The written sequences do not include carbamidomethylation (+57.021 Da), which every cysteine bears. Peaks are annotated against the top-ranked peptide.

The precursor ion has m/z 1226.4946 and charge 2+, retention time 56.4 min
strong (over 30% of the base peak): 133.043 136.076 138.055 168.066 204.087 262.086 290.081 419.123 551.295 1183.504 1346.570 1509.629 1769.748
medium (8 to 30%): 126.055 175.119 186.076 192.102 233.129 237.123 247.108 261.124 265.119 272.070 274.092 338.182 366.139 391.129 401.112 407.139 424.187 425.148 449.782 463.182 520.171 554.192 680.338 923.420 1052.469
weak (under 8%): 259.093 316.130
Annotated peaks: 175.119 is y1, 338.182 is y2, 551.295 is y5, 680.338 is y6, 923.420 is y8, 1052.469 is y9, 1183.504 is y10, 1346.570 is y11, 1509.629 is y12, 1769.748 is y14, 265.119 is b2, 425.148 is b3, 554.192 is b4, 247.108 is b2-18, 407.139 is b3-18, 237.123 is a2, 233.129 is internal-PY-28, 259.093 is internal-EE, 261.124 is internal-PY, 262.086 is internal-TC, 272.070 is internal-CE-18, 290.081 is internal-CE, 391.129 is internal-TCE, 401.112 is internal-CEE-18, 419.123 is internal-CEE, 424.187 is internal-PYY, 520.171 is internal-TCEE, 133.043 is immonium C(cam), 136.076 is immonium Y
Plausible peptides:
  YTCEEPYYYMENEEGGVYR, probability 99%
Modified residues: only the fixed ones; Share of listed intensity explained: 77%; Cleavages seen: 13 of 18; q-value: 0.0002; From protein: Complement C1s subcomponent (C1S, A0A9L0SXE9); Position in protein: 405-423; Observed mass: 2450.975 Da; Order not shown by the fragments: Y1-T2, P6-Y7, N12-E13, G15-V17

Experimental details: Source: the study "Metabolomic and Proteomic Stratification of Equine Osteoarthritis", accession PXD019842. The origin of the sample is Equus caballus. The sample: material: synovial fluid; extract: ProteoMiner depleted. Digestion of the proteins employed trypsin. Data were collected on Q Exactive.